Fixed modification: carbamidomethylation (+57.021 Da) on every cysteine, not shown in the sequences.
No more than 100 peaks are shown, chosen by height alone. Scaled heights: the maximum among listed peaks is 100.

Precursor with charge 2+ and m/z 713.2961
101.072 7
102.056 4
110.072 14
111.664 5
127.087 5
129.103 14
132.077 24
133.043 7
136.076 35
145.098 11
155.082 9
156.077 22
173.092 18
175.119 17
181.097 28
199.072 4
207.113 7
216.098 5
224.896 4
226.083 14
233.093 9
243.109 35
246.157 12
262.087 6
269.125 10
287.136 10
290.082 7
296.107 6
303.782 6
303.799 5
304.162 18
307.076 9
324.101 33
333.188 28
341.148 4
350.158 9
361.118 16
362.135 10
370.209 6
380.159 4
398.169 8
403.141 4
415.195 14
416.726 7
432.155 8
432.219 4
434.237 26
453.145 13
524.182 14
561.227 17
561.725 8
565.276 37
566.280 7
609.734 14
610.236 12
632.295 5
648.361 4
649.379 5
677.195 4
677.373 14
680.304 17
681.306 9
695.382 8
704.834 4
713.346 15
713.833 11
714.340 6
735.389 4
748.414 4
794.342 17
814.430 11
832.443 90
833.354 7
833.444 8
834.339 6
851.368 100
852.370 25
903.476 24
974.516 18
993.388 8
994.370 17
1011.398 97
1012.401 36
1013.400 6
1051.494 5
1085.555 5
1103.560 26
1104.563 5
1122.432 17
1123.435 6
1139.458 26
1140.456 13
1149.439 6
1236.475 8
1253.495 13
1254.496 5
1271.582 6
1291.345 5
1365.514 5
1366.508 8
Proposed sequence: ATNQCGNDMTSAR - 99%
Modifications: only the fixed ones | Error: +0.3 ppm | Matched intensity: 52% | From protein: Titin-like isoform X3 (LOC116288075, A0A6P8HDK5) | Measured neutral mass: 1424.578 Da | Termini: one end was not made by the enzyme
Explained peaks: Imm-Q = 101.072, Imm-C(cam) = 133.043, a2 = 145.098, b2-H2O = 155.082, b2 = 173.092, y1 = 175.119, internal TN = 216.098, internal NQ = 243.109, y2 = 246.157, b3-H2O = 269.125, b3 = 287.136, y3 = 333.188, internal NDM = 361.118, b4-NH3 = 398.169, internal NQC = 403.141, b4 = 415.195, y4 = 434.237, y10-H2O²⁺ = 561.227, y10-H2O²⁺+i = 561.725, y5 = 565.276, y5+i = 566.280, y6 = 680.304, y6+i = 681.306, y7 = 794.342, y8-H2O = 833.354, y8-NH3 = 834.339, y8 = 851.368, y8+i = 852.370, y9-H2O = 993.388, y9-NH3 = 994.370, y9 = 1011.398, y9+i = 1012.401, y9+2i = 1013.400, y10-NH3 = 1122.432, y10-NH3+i = 1123.435, y10 = 1139.458, y10+i = 1140.456, y11-NH3 = 1236.475, y11 = 1253.495, y11+i = 1254.496

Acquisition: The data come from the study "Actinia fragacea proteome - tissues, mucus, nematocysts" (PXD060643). The sample material stems from Actinia fragacea. The proteins were cleaved with trypsin. For these measurements the instrument was Q Exactive HF and fragmentation was done by HCD.